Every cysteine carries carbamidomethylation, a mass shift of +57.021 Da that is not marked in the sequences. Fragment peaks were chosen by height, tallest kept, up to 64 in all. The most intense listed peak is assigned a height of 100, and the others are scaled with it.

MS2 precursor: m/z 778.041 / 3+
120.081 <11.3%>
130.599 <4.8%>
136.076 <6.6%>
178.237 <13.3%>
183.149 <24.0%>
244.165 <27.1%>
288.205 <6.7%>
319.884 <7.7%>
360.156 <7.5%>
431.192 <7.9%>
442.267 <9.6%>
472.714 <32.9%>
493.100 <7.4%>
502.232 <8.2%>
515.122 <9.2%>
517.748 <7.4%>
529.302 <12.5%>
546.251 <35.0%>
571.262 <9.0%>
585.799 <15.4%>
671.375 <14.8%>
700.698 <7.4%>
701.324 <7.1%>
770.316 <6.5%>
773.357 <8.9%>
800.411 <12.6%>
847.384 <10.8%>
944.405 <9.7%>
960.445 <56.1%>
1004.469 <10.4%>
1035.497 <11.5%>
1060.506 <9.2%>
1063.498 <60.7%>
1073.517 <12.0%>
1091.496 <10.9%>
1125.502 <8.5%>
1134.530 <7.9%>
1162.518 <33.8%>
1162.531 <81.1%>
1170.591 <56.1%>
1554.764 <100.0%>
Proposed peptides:
#1 SPLHEHAN[Deamidated]GFAPLCEAASPTPK, probability 35%
Interpreted peaks: 1162.531 (b11), 1063.498 (a10), 960.445 (y9), 1170.591 (y11), 546.251 (b10++), 472.714 (b9++), 244.165 (y2), 585.799 (y11++), 671.375 (y7), 800.411 (y8), 529.302 (y5), 1073.517 (y10), 120.081 (imm F), 1091.496 (b10), 944.405 (b9), 442.267 (y4), 1134.530 (a11), 701.324 (b6)

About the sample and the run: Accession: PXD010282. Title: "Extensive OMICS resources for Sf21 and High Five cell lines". Organisms in this study: Spodoptera frugiperda and Trichoplusia ni. Sample conditions: strain: High Five; material: cells; extract: tryptic peptides, high pH reversed-phase prefractionated; method: MaxQuant Andromeda peak list, HCD FTMS. Proteins were subjected to digestion with trypsin. Fragment m/z values are singly charged equivalents where a charge could be assigned, and as recorded otherwise.